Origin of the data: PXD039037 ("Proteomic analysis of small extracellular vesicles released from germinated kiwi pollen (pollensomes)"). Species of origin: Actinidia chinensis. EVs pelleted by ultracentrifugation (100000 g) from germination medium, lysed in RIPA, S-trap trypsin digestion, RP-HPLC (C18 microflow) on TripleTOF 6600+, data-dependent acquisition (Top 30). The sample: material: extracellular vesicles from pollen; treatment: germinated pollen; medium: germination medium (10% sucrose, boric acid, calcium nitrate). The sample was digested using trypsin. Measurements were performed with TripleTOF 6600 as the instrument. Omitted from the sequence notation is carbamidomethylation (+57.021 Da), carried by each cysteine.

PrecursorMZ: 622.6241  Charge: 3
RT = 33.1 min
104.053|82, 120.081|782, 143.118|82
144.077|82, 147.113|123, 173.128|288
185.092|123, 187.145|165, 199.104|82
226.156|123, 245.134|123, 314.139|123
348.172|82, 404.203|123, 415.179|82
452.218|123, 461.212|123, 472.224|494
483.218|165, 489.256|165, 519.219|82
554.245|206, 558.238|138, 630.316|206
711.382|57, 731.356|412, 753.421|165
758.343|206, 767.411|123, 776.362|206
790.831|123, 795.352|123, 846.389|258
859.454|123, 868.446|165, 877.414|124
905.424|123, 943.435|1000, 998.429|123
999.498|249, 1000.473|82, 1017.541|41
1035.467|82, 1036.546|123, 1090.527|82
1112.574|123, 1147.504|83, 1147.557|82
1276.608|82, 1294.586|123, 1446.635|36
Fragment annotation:
y_9 943.435
immonium F 120.081
y_9(2+) 472.224
y_7 731.356
a_2 173.128
y_8 846.389
y_6 630.316
b_9-H2O 758.343
b_9 776.362
b_6-H2O 483.218
y_1 147.113
b_10-H2O 905.424
y_12 1294.586
y_11 1147.504
y_8-NH3(2+) 415.179
y_12-H2O 1276.608
Possible sequences:
  SIDGGAAFGFPDTPEDAAK | fairly confident, 90%
Modifications: none | Theoretical neutral mass: 1864.8479 Da | Precursor mass error: +1.4 ppm | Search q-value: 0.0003 | Species: Actinidia chinensis | Observed mass: 1864.850 Da | Order taken from the database: S1-A7, P14-A18